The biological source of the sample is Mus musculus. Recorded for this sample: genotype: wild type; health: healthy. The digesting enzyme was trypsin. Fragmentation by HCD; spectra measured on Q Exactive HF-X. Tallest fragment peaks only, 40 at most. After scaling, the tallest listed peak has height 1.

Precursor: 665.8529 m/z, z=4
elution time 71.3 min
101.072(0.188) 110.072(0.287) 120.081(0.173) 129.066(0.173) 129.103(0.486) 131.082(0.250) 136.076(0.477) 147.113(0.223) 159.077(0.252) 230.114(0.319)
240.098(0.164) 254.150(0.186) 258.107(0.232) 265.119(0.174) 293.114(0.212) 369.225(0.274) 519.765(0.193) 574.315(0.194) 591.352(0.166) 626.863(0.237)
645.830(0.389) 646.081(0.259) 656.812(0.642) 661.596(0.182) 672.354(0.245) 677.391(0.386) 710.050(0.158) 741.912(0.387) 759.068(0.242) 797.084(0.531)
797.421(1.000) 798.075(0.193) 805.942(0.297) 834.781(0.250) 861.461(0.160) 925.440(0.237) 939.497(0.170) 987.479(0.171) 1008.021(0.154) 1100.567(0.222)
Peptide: GTINFLHADC[Carbamidomethyl]DKFRHPLLHIQK (confidence 90%)
PTMs: carbamidomethylation on C10; Molecular formula: C120H186N36O31S; Theoretical neutral mass: 2659.3805 Da; Matched intensity: 45%; Bonds covered: 7 of 21; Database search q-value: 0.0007; Protein: Endoplasmic reticulum resident protein 44 (Erp44, Q9D1Q6); Position in protein: 292-313; Taxon: Mus musculus; Residues whose order the peaks leave open: G1-T2, A8-Q21
Interpreted peaks: {"immonium Q": 101.072, "immonium H": 110.072, "immonium F": 120.081, "y1-H2O": 129.103, "a2": 131.082, "y1": 147.113, "b2": 159.077, "b3-H2O": 254.150, "prec-NH3^4+": 661.596, "y16^3+": 672.354, "y17^3+": 710.050, "y18^3+": 759.068, "y19^3+": 797.084, "y19^3+ M+1": 797.421, "y20^3+": 834.781, "y15^2+": 939.497, "y16^2+": 1008.021}